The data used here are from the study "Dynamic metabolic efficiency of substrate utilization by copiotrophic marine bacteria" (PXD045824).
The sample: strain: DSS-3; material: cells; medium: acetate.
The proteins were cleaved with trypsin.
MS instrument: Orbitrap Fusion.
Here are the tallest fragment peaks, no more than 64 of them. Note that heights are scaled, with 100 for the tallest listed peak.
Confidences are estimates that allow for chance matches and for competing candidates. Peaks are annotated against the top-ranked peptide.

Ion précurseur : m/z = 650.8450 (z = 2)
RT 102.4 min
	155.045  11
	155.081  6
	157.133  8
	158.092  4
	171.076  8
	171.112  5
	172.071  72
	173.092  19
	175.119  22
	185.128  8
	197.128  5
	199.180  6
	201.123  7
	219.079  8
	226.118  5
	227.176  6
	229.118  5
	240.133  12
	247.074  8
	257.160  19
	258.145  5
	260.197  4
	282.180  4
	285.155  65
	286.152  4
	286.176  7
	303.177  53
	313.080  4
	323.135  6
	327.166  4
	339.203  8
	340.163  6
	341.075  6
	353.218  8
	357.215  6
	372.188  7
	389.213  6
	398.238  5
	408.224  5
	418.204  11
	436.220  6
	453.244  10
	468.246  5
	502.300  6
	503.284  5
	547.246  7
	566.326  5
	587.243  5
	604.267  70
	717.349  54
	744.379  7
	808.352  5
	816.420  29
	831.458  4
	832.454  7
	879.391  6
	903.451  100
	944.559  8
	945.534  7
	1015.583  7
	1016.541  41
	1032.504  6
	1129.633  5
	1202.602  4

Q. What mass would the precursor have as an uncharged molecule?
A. (m/z − 1.00728) × 2 = 1299.675 Da.

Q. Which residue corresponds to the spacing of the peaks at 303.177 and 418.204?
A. It works out to 115.027, which fits aspartate (D) (residue mass 115.027).

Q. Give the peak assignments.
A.
m/z 155.05: b2-NH3
m/z 158.09: y1-NH3
m/z 171.11: internal LG
m/z 172.07: b2
m/z 175.12: y1
m/z 199.18: internal LL-CO
m/z 201.12: internal LS
m/z 227.18: internal LL
m/z 257.16: a3
m/z 285.16: b3
m/z 286.15: y3-NH3
m/z 303.18: y3
m/z 398.24: b4
m/z 418.20: y4
m/z 468.25: b5-NH3
m/z 547.25: y5
m/z 566.33: b6-H2O
m/z 587.24: y6-NH3
m/z 604.27: y6
m/z 717.35: y7
m/z 816.42: y8
m/z 903.45: y9
m/z 1016.54: y10

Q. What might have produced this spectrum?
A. GNLLSVLGEDGAR [0.99]
Apparently also in the isolation window: TAIALDTILNQK (2+, m/z 650.88): b2 173.09, b3 286.18, b4 357.22, y3 389.21, y4 502.30, y7 831.46, y9 1015.58